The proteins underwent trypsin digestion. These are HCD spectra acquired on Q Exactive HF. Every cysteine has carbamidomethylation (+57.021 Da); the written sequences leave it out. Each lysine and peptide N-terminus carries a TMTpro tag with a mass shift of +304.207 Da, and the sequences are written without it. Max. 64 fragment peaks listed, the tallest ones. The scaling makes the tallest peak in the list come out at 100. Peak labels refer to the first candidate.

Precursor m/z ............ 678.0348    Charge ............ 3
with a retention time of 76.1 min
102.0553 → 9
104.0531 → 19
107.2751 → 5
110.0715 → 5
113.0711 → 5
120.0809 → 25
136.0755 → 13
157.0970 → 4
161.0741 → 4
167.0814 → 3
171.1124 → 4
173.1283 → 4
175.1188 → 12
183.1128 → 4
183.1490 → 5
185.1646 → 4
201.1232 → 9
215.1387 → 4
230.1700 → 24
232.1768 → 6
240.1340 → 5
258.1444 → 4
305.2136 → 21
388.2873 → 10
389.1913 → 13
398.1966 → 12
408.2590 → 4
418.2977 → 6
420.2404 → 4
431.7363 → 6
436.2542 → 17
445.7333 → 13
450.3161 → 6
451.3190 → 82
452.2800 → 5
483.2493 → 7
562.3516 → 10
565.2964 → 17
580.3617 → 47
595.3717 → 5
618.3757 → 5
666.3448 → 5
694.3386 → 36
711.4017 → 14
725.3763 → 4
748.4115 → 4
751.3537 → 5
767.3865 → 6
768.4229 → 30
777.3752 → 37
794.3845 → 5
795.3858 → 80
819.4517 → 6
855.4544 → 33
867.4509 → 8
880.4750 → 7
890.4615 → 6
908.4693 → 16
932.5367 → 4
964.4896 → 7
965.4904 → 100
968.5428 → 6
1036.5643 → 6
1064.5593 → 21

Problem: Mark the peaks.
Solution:
451.3190 y1
580.3617 y2
711.4017 y3
768.4229 y4
855.4544 y5
968.5428 y6
436.2542 b1
565.2964 b2
694.3386 b3
795.3858 b4
908.4693 b5
965.4904 b6
1064.5593 b7
562.3516 y2-H2O
777.3752 b4-H2O
890.4615 b5-H2O
408.2590 a1
666.3448 a3
767.3865 a4
880.4750 a5
1036.5643 a7
157.0970 GV internal
171.1124 IG internal
173.1283 IS-CO internal
183.1128 IS-H2O internal
201.1232 IS internal
215.1387 TI internal
240.1340 ISG-H2O internal
258.1444 ISG internal
102.0553 Imm-E
104.0531 Imm-M
305.2136 intact tag

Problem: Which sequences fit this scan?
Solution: MEETIGVISGMEK
Est. probability: 0.99